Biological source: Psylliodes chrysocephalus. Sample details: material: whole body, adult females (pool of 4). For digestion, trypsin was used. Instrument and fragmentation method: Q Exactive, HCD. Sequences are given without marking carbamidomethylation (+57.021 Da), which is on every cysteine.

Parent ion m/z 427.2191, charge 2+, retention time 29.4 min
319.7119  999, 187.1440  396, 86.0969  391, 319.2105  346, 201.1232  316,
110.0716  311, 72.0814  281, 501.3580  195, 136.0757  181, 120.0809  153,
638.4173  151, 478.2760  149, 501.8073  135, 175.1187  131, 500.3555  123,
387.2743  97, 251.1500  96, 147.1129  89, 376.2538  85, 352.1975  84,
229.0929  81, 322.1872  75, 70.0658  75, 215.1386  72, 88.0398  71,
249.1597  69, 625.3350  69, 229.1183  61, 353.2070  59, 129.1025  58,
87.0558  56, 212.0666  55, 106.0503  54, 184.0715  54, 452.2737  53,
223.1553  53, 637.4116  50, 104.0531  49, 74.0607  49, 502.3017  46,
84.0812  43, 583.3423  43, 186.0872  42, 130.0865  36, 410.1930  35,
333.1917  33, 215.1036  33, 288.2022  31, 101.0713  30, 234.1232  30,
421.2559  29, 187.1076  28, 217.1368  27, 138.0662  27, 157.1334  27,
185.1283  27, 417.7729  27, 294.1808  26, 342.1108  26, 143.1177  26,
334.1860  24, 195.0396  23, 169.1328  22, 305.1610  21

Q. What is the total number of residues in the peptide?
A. Residue count: 7.

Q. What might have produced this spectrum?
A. NNFGVFR, 0.99

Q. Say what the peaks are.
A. 72.08 is V immonium; 120.08 is F immonium; 478.28 is y4; 175.12 is y1; 229.09 is b2; 322.19 is y2; 87.06 is a1; 212.07 is b2-NH3; 421.26 is y3; 305.16 is y2-NH3